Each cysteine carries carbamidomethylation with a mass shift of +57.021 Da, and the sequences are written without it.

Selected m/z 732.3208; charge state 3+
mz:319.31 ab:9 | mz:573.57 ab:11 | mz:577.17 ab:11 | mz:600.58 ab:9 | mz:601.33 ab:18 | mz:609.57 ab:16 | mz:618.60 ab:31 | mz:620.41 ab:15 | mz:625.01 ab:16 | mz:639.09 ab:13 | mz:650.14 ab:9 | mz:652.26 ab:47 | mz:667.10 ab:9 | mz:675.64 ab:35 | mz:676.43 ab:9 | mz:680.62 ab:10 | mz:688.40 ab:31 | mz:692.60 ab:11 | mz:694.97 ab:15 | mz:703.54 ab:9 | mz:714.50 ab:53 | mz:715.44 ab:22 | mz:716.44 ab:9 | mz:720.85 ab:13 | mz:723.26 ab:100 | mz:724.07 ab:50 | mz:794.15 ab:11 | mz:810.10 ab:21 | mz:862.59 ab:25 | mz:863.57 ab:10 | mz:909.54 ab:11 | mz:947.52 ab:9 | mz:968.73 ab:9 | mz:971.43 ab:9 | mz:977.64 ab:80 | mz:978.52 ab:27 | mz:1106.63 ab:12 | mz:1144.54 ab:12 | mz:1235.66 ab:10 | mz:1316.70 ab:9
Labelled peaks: 692.60 y6, 947.52 y9 +GVV, 600.58 y11^2+ +HD, 794.15 y15^2+, 977.64 y18^2+ +HDD, 652.26 y18^3+, 609.57 b5, 625.01 b11^2+, 810.10 b15^2+, 688.40 b19^3+, 968.73 y18-H2O^2+ or a9
ID: LKHDDSDNAHDGVVDEKADD
Confidence: 90%
Formula: C88H135N27O39
Calculated monoisotopic mass: 2193.9410 Da
Matched intensity: 31%
Cleavages seen: 7 of 19
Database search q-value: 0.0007
Residues the ladder does not order: L1-K2, H3-D5, S6-A9, H10-D11, G12-V14, E16-D19

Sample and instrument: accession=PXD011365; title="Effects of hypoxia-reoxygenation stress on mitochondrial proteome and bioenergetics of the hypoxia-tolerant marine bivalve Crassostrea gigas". Organism: Magallana gigas. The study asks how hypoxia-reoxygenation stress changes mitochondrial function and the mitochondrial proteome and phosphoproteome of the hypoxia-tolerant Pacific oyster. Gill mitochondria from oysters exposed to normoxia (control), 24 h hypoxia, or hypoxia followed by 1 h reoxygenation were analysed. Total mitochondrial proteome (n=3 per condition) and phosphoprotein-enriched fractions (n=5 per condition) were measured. Sample conditions: material: gill mitochondria; extract: phosphoprotein-enriched mitochondrial proteins. Digestion protease: trypsin. Fragmentation technique: CID. Expect fragment mass errors of up to 0.5 m/z.